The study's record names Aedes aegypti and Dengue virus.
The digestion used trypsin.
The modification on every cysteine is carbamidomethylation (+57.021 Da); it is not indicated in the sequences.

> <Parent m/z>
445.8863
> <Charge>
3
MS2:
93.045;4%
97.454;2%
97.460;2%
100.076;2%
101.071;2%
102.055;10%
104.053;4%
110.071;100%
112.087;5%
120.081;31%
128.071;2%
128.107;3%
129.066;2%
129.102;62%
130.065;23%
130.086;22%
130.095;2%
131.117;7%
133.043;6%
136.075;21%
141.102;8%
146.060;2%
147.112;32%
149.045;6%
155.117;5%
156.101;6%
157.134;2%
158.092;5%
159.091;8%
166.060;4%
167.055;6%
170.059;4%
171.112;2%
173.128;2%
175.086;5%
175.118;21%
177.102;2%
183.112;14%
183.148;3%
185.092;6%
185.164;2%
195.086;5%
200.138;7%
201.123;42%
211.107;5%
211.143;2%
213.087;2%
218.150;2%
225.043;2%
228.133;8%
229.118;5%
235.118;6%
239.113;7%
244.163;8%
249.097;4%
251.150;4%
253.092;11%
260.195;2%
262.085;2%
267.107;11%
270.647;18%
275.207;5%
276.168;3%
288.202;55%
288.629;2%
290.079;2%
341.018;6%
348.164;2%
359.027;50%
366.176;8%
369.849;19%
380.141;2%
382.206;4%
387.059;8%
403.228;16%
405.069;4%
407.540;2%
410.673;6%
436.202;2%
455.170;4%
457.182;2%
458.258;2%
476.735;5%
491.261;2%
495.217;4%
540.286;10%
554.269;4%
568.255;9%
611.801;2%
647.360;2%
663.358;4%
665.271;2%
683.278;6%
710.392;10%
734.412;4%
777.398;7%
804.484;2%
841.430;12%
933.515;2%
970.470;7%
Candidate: DIHEMGLHDLR, 0.99
PTMs: none
Calculated monoisotopic mass: 1334.6401 Da
Precursor mass error: -2.3 ppm
Share of listed intensity explained: 42%
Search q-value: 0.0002
Neutral mass: 1334.637 Da
Stretches of unproven order: none
Peak annotations:
- y1 +R, 175.118
- y2 +L, 288.202
- y3 +D, 403.228
- y4 +H, 540.286
- y4^2, 270.647
- y6 +GL, 710.392
- y7 +M, 841.430
- y8 +E, 970.470
- y9^2 +H, 554.269
- y9^3, 369.849
- y10^3 +I, 407.540
- b2 +DI, 229.118
- b3 +H, 366.176
- b4 +E, 495.217
- b6 +MG, 683.278
- y1-17, 158.092
- y8-18^2, 476.735
- b2-18, 211.107
- b3-18, 348.164
- b6-18, 665.271
- a2, 201.123
- int(HEMG), 455.170
- immonium E, 102.055
- immonium M, 104.053
- immonium H, 110.071
- immonium R-17, 112.087